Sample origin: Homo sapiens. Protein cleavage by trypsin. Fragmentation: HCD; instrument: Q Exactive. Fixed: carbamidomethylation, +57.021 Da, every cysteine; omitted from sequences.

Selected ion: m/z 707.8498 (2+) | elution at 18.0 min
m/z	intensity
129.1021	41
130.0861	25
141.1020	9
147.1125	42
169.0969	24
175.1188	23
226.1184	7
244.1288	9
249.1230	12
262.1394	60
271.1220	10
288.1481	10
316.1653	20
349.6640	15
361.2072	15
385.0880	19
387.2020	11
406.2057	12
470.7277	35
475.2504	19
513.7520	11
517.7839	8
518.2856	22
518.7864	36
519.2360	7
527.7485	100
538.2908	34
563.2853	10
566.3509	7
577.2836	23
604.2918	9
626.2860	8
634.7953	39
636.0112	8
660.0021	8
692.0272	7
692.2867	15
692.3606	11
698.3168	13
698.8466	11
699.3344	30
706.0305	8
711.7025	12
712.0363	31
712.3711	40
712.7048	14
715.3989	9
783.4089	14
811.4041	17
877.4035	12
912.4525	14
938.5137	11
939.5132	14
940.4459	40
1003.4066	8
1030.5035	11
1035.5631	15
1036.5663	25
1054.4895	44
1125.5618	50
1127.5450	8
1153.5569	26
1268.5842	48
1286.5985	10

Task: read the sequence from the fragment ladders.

Given a precursor m/z of 707.8498 and a charge of 2+, the neutral mass equals 1413.685 Da.

y-ion series, C-terminus onward, starting at 19.018 (water plus a proton):
y1 147.1125: +128.0947 = K
y2 262.1394: +115.0269 = D
y3 361.2072: +99.0678 = V
y4 475.2504: +114.0432 = N
y5 604.2918: +129.0414 = E
y7 877.4035: +273.1117 = a mass that would fit C(+57.02) + L/I, or S + W
y9 1127.5450: +250.1415 = a mass that would fit H + L/I
Taking the last y ion from MH+ leaves 287.15 = a mass that would fit M + R

We read the b series from the N-terminus, starting from a proton (1.007):
b2 288.1481: +287.1408 = a mass that would fit M + R, or T + W
b4 538.2908: +250.1427 = a mass that would fit H + L/I
b5 698.3168: +160.0260 = C(+57.02)
b6 811.4041: +113.0873 = L/I
b7 940.4459: +129.0418 = E
b8 1054.4895: +114.0436 = N
b9 1153.5569: +99.0674 = V
b10 1268.5842: +115.0273 = D
From: last b ion; to: whole peptide (MH+ - H2O); difference: 128.10 = K

Sequence with mass gaps: <287.1408><250.1427>CLENVDK. Mass does not tell L from I, so L stands for either.

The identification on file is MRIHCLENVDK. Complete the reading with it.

The gap of 287.1408 is MR, calculated 287.142.
The gap of 250.1427 is IH, calculated 250.143.
The peptide's calculated mass is 1413.686 Da.

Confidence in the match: very high
Assignments:
| m/z | ion |
|---|---|
| 129.1021 | y1-H2O |
| 130.0861 | y1-NH3 |
| 147.1125 | y1 |
| 244.1288 | y2-H2O |
| 262.1394 | y2 |
| 271.1220 | b2-NH3 |
| 288.1481 | b2 |
| 349.6640 | b5(2+) |
| 361.2072 | y3 |
| 406.2057 | b6(2+) |
| 470.7277 | b7(2+) |
| 475.2504 | y4 |
| 519.2360 | b8-NH3(2+) |
| 527.7485 | b8(2+) |
| 538.2908 | b4 |
| 577.2836 | b9(2+) |
| 604.2918 | y5 |
| 626.2860 | b10-NH3(2+) |
| 634.7953 | b10(2+) |
| 698.3168 | b5 |
| 698.8466 | parent-H2O(2+) |
| 699.3344 | parent-NH3(2+) |
| 783.4089 | a6 |
| 811.4041 | b6 |
| 877.4035 | y7 |
| 912.4525 | a7 |
| 940.4459 | b7 |
| 1054.4895 | b8 |
| 1125.5618 | a9 |
| 1127.5450 | y9 |
| 1153.5569 | b9 |
| 1268.5842 | b10 |